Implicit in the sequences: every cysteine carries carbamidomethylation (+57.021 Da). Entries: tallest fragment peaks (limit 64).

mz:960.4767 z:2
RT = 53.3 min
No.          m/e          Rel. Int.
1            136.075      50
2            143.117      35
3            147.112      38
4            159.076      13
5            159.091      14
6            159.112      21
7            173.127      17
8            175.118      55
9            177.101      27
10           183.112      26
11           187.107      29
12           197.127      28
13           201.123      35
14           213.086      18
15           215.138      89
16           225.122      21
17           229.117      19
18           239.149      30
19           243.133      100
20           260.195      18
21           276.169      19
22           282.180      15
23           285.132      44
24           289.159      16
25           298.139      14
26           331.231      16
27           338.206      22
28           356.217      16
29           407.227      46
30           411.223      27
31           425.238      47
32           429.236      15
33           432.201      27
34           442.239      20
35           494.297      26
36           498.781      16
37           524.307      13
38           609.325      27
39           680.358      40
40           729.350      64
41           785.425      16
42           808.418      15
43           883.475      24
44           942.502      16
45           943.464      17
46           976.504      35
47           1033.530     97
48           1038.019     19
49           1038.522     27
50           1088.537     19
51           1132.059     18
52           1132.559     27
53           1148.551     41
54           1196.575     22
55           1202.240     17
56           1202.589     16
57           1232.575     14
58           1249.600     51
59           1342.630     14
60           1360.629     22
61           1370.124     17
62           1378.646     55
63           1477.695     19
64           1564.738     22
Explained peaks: b2 = 243.133 | y10 = 1033.530 | a2 = 215.138 | y13 = 1378.646 | y12 = 1249.600 | Imm-Y = 136.075 | b4-H2O = 425.238 | y11 = 1148.551 | y6 = 680.358 | y1 = 147.112 | y9 = 976.504 | internal LS = 201.123 | internal SV = 187.107 | y5 = 609.325 | internal LS-H2O = 183.112 | y4 = 494.297 | b3-H2O = 338.206 | y13-H2O = 1360.629 | y15 = 1564.738 | internal SV-CO = 159.112 | b2-H2O = 225.122 | internal VE = 229.117 | y14 = 1477.695 | y2 = 260.195 | internal LS-CO = 173.127 | y3 = 331.231 | b3 = 356.217 | y7 = 808.418 | y12-NH3 = 1232.575 | b5-H2O = 524.307
Peptide call: ELLSVETDGPAQADYAIK
Certainty: probable
Monoisotopic mass: 1918.9524 Da; Explained intensity: 56%; Cleavages seen: 15 of 17; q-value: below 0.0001; Protein match: Protein farnesyltransferase/geranylgeranyltransferase type-1 subunit alpha (PTTT1_LOCUS11482, A0A8J9SYS7); Residues: 205-222; Taxon: Phaeodactylum tricornutum; Order not fixed by the main ion series: E1-L2, P10-A11

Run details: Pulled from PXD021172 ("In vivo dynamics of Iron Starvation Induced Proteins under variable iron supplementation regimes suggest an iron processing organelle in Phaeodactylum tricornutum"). Biological source: Phaeodactylum tricornutum. Digestion protease: trypsin. Acquisition was done on Q Exactive Plus.